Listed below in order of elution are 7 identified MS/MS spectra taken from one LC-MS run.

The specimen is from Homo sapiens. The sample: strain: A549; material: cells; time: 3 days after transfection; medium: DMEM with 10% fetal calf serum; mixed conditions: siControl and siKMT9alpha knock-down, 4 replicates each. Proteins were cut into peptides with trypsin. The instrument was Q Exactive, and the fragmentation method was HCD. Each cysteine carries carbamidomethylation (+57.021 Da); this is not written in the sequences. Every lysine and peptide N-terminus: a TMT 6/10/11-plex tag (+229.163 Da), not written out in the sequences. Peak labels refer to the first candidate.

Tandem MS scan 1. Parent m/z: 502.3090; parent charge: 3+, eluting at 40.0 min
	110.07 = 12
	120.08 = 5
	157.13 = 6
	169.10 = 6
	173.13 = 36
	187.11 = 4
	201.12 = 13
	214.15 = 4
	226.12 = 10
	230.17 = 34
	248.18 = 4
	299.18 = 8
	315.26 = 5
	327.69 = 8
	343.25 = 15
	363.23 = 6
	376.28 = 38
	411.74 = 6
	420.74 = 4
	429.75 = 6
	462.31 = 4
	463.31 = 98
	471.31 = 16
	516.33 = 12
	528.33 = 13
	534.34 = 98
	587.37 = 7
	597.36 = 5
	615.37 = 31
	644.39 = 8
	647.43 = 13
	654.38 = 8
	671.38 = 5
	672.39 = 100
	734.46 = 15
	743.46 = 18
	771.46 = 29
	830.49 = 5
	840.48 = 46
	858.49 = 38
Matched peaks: 169.10 is internal-VS-H2O; 173.13 is internal-SL-CO; 187.11 is internal-VS; 201.12 is internal-SL; 230.17 is tag ion; 315.26 is a1; 343.25 is b1; 376.28 is y1; 463.31 is y2; 471.31 is b2; 516.33 is y3-H2O; 528.33 is b3; 534.34 is y3; 587.37 is a4; 597.36 is b4-H2O; 615.37 is b4; 644.39 is a5; 647.43 is y4; 654.38 is b5-H2O; 672.39 is b5; 734.46 is y5; 743.46 is a6; 771.46 is b6; 830.49 is a7; 840.48 is b7-H2O; 858.49 is b7
Proposed sequence: LQGSGVSLASK
P(correct): 0.99
Modified residues: only the fixed ones; Bond coverage: 10 of 10

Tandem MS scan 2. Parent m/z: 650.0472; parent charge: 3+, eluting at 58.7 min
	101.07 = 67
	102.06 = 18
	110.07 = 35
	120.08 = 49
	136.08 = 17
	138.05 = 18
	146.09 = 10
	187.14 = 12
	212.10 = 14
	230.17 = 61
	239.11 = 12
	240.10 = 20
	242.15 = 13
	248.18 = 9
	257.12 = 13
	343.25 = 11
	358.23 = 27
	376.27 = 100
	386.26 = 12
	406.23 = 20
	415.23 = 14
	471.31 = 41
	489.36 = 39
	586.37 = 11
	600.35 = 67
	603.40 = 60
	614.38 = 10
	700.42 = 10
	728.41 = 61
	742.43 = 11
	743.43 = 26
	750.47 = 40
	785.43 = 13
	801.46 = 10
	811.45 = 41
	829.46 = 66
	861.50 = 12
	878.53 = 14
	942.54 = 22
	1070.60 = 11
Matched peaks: 101.07 is imm(Q); 102.06 is imm(E); 120.08 is imm(F); 230.17 is tag ion; 242.15 is internal-LQ; 257.12 is internal-QQ; 358.23 is b1; 376.27 is y1; 471.31 is b2; 489.36 is y2; 586.37 is y3-NH3; 600.35 is b3; 603.40 is y3; 700.42 is a4; 728.41 is b4; 750.47 is y4; 801.46 is a5; 811.45 is b5-H2O; 829.46 is b5; 861.50 is y5-NH3; 878.53 is y5; 942.54 is b6; 1070.60 is b7
Proposed sequence: QLEQTLQQFNIK
P(correct): 0.99
Modified residues: only the fixed ones; Bond coverage: 11 of 11

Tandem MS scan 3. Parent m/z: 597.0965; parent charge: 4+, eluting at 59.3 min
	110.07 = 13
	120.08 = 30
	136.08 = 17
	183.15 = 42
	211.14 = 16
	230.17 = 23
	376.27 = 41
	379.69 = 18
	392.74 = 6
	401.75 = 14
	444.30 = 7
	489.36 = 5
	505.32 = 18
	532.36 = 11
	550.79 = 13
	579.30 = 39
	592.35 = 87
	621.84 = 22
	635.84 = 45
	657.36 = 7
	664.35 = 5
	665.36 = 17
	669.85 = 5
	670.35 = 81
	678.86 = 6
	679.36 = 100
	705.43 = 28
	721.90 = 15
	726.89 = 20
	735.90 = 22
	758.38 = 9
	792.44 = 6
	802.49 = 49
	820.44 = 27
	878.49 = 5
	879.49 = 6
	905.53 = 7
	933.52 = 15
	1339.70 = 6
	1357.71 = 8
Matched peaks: 183.15 is internal-LP-CO; 211.14 is internal-LP; 230.17 is tag ion; 376.27 is y1; 379.69 is b4++; 392.74 is y5-H2O++; 401.75 is y5++; 505.32 is y2; 550.79 is b7++; 579.30 is b8++; 592.35 is y3; 635.84 is b9++; 670.35 is b10-H2O++; 679.36 is b10++; 705.43 is y4; 726.89 is b11-H2O++; 735.90 is b11++; 758.38 is b4; 792.44 is b12++; 802.49 is y5; 1339.70 is b10-H2O; 1357.71 is b10
Proposed sequence: CRPDQLTGLSLLPLSEK
P(correct): 0.99
Modified residues: only the fixed ones; Bond coverage: 11 of 16

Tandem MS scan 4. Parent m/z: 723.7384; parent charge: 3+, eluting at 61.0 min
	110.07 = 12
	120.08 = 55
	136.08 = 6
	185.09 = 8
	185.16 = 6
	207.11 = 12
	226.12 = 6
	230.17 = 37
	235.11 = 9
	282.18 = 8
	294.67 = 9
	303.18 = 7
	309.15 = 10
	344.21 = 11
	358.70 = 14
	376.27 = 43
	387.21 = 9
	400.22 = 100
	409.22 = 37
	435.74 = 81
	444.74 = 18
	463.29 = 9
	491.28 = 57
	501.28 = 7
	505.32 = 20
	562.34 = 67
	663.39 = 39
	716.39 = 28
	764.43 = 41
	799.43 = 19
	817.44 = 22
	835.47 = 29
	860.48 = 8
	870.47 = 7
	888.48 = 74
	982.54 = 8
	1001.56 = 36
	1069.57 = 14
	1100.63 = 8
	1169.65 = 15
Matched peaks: 120.08 is imm(F); 207.11 is internal-SF-CO; 226.12 is internal-PQ; 230.17 is tag ion; 235.11 is internal-SF; 344.21 is b1; 376.27 is y1; 463.29 is a2; 491.28 is b2; 505.32 is y2; 562.34 is y3; 663.39 is y4; 716.39 is b4; 764.43 is y5; 799.43 is b5-H2O; 817.44 is b5; 835.47 is y6; 860.48 is a6; 870.47 is b6-H2O; 888.48 is b6; 982.54 is y7; 1001.56 is b7; 1069.57 is y8; 1100.63 is b8; 1169.65 is b9-H2O
Proposed sequence: NFPQTALVSFATTGEK
P(correct): 0.99
Modified residues: only the fixed ones; Bond coverage: 14 of 15

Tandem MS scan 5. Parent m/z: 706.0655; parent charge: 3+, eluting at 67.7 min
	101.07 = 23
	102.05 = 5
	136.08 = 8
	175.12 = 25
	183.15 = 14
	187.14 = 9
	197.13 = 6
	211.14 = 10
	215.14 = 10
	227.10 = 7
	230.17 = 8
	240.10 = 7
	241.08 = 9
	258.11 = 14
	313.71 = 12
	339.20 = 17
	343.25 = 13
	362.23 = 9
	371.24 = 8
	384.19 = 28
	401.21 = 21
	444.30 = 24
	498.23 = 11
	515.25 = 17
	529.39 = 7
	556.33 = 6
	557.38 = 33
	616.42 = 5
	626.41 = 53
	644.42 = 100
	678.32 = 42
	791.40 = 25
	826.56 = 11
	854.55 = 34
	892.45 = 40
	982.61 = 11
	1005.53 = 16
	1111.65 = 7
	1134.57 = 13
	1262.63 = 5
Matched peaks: 101.07 is imm(Q); 102.05 is imm(E); 136.08 is imm(Y); 175.12 is y1; 183.15 is internal-PL-CO; 187.14 is internal-TI-CO; 197.13 is internal-TI-H2O; 211.14 is internal-PL; 215.14 is internal-TI; 227.10 is internal-PE; 230.17 is tag ion; 240.10 is internal-QE-H2O; 258.11 is internal-QE; 339.20 is internal-PLQ; 343.25 is b1; 384.19 is y3-NH3; 401.21 is y3; 444.30 is b2; 498.23 is y4-NH3; 515.25 is y4; 529.39 is a3; 557.38 is b3; 616.42 is a4; 626.41 is b4-H2O; 644.42 is b4; 678.32 is y5; 791.40 is y6; 826.56 is a6; 854.55 is b6; 892.45 is y7; 982.61 is b7; 1005.53 is y8; 1111.65 is b8; 1134.57 is y9; 1262.63 is y10
Proposed sequence: ITISPLQELTLYNPER
P(correct): 0.99
Modified residues: only the fixed ones; Bond coverage: 13 of 15

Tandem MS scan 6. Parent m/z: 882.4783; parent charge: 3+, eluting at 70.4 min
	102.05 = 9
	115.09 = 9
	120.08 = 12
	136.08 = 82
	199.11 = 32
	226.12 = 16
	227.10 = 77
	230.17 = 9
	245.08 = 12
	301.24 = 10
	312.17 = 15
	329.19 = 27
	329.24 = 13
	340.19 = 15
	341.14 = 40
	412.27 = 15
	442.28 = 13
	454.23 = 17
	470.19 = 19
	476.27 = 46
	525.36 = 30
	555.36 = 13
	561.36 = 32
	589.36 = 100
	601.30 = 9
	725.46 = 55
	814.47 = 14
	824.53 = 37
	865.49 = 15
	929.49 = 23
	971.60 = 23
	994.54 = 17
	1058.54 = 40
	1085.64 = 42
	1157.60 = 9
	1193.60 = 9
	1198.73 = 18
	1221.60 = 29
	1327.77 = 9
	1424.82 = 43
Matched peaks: 102.05 is imm(E); 120.08 is imm(F); 136.08 is imm(Y); 199.11 is internal-PE-CO; 226.12 is internal-PQ; 227.10 is internal-PE; 230.17 is tag ion; 245.08 is internal-DE; 301.24 is a1; 312.17 is y3-NH3; 329.19 is y3; 329.24 is b1; 340.19 is internal-PEI; 341.14 is internal-PQD; 412.27 is b2-CH4SO; 442.28 is y4; 454.23 is internal-IPQD; 470.19 is internal-PQDE; 476.27 is b2; 525.36 is b3-CH4SO; 555.36 is y5; 561.36 is a3; 589.36 is b3; 601.30 is internal-PEINF; 725.46 is y7; 814.47 is b5; 824.53 is y8; 865.49 is b6-CH4SO; 929.49 is b6; 971.60 is y9; 994.54 is b7-CH4SO; 1058.54 is b7; 1085.64 is y10; 1157.60 is b8-CH4SO; 1193.60 is a8; 1198.73 is y11; 1221.60 is b8; 1327.77 is y12; 1424.82 is y13
Proposed sequence: VM[Oxidation]IPQDEYPEINFVGLLIGPR
P(correct): 0.99
Modified residues: oxidation on M2; Bond coverage: 16 of 20

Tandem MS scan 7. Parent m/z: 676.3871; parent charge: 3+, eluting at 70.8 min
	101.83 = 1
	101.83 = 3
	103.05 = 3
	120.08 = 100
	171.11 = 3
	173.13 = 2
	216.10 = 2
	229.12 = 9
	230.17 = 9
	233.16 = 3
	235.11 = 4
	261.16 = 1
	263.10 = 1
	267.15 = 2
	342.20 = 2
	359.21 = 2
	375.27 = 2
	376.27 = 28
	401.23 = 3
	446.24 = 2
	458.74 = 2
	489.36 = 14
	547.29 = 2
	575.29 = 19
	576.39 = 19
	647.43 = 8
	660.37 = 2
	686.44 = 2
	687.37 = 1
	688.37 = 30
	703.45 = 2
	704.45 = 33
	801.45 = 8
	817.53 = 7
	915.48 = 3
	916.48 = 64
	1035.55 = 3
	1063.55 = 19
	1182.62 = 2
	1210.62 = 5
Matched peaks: 120.08 is imm(F); 171.11 is internal-LG; 216.10 is internal-GAS; 229.12 is internal-ID; 230.17 is tag ion; 233.16 is internal-FL-CO; 235.11 is internal-DF-CO; 261.16 is internal-FL; 263.10 is internal-DF; 342.20 is internal-IID; 359.21 is b1; 376.27 is y1; 446.24 is b2; 489.36 is y2; 547.29 is a3; 575.29 is b3; 576.39 is y3; 647.43 is y4; 660.37 is a4; 686.44 is y5-H2O; 688.37 is b4; 704.45 is y5; 801.45 is b5; 817.53 is y6; 916.48 is b6; 1035.55 is a7; 1063.55 is b7; 1182.62 is a8; 1210.62 is b8
Proposed sequence: ESEIIDFFLGASLK
P(correct): 0.99
Modified residues: only the fixed ones; Bond coverage: 13 of 13